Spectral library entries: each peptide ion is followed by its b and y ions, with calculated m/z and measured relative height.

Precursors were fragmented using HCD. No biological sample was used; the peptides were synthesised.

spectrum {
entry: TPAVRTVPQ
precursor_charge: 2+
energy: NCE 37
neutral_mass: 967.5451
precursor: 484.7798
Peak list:
147.076 / 27 y1,
199.108 / 11 b2,
244.129 / 100 y2,
263.161 / 3 b5^2,
270.145 / 5 b3,
313.685 / 2 b6^2,
343.198 / 1 y3,
434.256 / 6 y8^2,
525.314 / 13 b5,
600.346 / 10 y5,
626.362 / 17 b6,
699.415 / 21 y6,
725.430 / 24 b7,
770.452 / 60 y7,
867.505 / 18 y8
}

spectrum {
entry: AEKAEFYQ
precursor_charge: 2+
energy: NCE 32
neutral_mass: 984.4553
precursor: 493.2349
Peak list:
147.076 / 100 y1,
201.087 / 12 b2,
310.140 / 28 y2,
329.182 / 10 b3,
338.669 / 1 b6^2,
400.219 / 9 b4,
457.208 / 2 y3,
529.262 / 15 b5,
676.330 / 33 b6,
785.383 / 14 y6,
839.393 / 11 b7,
914.425 / 3 y7
}

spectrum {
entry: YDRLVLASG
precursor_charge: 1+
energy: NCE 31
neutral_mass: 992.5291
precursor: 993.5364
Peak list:
435.199 / 33 b3,
548.283 / 12 b4,
647.351 / 14 b5,
715.446 / 100 y7,
760.435 / 13 b6,
831.472 / 13 b7,
918.504 / 16 b8
}

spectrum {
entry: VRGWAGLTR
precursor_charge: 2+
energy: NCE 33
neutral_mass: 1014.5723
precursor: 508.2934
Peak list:
175.119 / 86 y1,
256.177 / 22 b2,
276.167 / 6 y2,
313.198 / 2 b3,
370.714 / 3 b7^2,
389.251 / 3 y3,
421.238 / 6 b8^2,
446.272 / 19 y4,
458.759 / 13 y8^2,
517.309 / 29 y5,
570.315 / 10 b5,
627.336 / 30 b6,
703.389 / 17 y6,
740.420 / 37 b7,
760.410 / 100 y7,
841.468 / 18 b8
}

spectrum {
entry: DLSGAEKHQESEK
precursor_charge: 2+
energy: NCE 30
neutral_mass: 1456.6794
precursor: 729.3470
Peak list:
147.113 / 17 y1,
229.118 / 26 b2,
276.155 / 8 y2,
316.150 / 10 b3,
363.187 / 23 y3,
444.209 / 14 b5,
492.230 / 11 y4,
548.257 / 6 b10^2,
571.775 / 31 y10^2,
573.251 / 9 b6,
615.291 / 100 y11^2,
620.289 / 14 y5,
656.294 / 18 b12^2,
671.833 / 48 y12^2,
757.348 / 61 y6,
885.442 / 22 y7,
966.464 / 6 b9,
1014.485 / 24 y8,
1085.522 / 10 y9,
1095.506 / 13 b10,
1142.544 / 18 y10,
1229.576 / 27 y11,
1311.581 / 11 b12
}

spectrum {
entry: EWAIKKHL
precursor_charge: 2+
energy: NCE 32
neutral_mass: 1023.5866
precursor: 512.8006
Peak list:
132.102 / 9 y1,
269.161 / 100 y2,
316.129 / 24 b2,
319.721 / 6 y5^2,
355.240 / 23 y6^2,
387.166 / 21 b3,
397.256 / 32 y3,
447.253 / 87 b7^2,
448.279 / 29 y7^2,
500.250 / 3 b4,
525.351 / 64 y4,
638.435 / 40 y5,
709.472 / 91 y6,
756.440 / 10 b6,
893.499 / 10 b7,
895.551 / 3 y7
}

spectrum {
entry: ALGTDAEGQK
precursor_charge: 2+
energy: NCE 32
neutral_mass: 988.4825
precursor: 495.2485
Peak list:
147.113 / 3 y1,
185.128 / 21 b2,
242.150 / 4 b3,
275.171 / 3 y2,
332.193 / 17 y3,
459.730 / 2 y9^2,
461.235 / 5 y4,
532.273 / 12 y5,
647.299 / 16 y6,
748.347 / 13 y7,
805.369 / 100 y8
}

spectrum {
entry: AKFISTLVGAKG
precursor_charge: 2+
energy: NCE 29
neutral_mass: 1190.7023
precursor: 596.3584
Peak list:
200.139 / 70 b2,
204.134 / 14 y2,
275.171 / 3 y3,
332.193 / 21 y4,
347.208 / 29 b3,
431.261 / 11 y5,
460.292 / 13 b4,
544.345 / 7 y6,
547.324 / 3 b5,
558.842 / 1 b11^2,
560.840 / 22 y11^2,
645.393 / 11 y7,
648.372 / 2 b6,
732.425 / 51 y8,
761.456 / 4 b7,
845.509 / 42 y9,
860.524 / 3 b8,
917.545 / 5 b9,
988.583 / 8 b10,
992.578 / 100 y10
}